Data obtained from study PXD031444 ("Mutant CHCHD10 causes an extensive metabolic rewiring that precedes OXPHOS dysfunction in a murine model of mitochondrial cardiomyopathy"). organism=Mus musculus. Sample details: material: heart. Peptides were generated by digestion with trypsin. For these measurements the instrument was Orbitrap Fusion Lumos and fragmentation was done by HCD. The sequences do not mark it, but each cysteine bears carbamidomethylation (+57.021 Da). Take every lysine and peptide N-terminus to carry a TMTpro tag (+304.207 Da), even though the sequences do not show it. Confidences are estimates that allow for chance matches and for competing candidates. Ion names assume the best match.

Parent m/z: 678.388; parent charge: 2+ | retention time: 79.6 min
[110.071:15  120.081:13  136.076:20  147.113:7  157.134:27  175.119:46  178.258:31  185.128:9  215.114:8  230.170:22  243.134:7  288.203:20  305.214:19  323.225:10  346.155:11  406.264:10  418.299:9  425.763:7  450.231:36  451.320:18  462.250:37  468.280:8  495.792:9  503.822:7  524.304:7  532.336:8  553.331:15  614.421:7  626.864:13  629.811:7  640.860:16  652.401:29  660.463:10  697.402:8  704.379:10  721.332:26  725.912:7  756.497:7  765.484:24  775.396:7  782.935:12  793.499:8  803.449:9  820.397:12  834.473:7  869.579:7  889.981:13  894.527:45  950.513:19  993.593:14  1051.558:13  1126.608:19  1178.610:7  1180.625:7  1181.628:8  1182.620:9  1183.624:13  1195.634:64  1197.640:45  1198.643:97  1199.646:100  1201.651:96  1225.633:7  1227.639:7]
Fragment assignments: 175.119 (y(1)) | 462.250 (y(4)) | 704.379 (y(6)) | 803.449 (y(7)) | 950.513 (y(8)) | 406.264 (b(1)) | 553.331 (b(2)) | 652.401 (b(3)) | 765.484 (b(4)) | 894.527 (b(5)) | 993.593 (b(6)) | 215.114 (y(2)-17) | 346.155 (y(3)-17) | 120.081 (immonium F) | 305.214 (cleaved tag)
Sequences that fit:
* TFVLEVMGR | confident
Molecular formula: C55[13C]7H103N13[15N]2O16S | Share of listed intensity explained: 25% | Measured neutral mass: 1354.761 Da